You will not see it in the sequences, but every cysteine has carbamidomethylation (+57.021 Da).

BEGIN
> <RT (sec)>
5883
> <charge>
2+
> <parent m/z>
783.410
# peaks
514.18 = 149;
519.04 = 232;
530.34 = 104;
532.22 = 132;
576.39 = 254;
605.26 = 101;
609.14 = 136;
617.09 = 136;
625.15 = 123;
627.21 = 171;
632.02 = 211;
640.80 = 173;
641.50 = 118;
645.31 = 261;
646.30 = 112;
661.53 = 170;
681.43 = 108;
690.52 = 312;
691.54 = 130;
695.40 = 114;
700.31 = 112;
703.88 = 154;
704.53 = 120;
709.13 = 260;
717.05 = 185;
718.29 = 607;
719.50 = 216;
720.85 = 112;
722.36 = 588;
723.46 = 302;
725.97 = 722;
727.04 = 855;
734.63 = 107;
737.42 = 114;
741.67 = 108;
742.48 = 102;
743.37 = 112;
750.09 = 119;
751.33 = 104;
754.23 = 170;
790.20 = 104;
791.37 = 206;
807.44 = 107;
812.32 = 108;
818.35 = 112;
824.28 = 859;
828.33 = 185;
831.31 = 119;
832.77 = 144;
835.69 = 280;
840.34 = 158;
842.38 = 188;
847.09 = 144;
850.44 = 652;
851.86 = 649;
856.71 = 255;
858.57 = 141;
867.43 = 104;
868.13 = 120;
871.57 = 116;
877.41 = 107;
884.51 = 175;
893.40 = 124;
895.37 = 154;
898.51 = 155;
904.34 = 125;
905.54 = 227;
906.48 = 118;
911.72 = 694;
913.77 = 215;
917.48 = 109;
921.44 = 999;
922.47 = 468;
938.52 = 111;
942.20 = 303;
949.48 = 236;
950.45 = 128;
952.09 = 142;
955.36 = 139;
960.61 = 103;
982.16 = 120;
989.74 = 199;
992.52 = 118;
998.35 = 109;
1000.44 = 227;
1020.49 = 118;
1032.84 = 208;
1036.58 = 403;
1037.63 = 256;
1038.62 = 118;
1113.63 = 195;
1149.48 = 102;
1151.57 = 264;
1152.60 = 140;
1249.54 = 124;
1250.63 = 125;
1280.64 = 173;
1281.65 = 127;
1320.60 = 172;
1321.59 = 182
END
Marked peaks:
y6 722.36
y7 +K 850.44
y8 +V 949.48
y9 +S 1036.58
y10 +D 1151.57
y11 +E 1280.64
y12++ +V 690.52
y13++ +A 725.97
b6 617.09
b9 +VKR 1000.44
b10 +L 1113.63
y6 isotope 723.46
y8 isotope 950.45
y9 isotope 1037.63
y10 isotope 1152.60
y11 isotope 1281.65
Suggested sequence: DAVEDSVKRLGTYI [almost certain, 99%]
Organism: Schizosaccharomyces pombe | Observed mass: 1564.805 Da | Residues whose order the peaks leave open: G11-I14

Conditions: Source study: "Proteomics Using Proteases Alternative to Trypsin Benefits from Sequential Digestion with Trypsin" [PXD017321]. Taxon: Schizosaccharomyces pombe OY26. Conditions of this sample: strain: oy26; material: whole cell lysate; extract: in-gel digest with AspN. enzyme=Asp-N. Fragmentation was carried out by CID, with LTQ Orbitrap Elite as the instrument. Fragment tolerance: 0.5 m/z.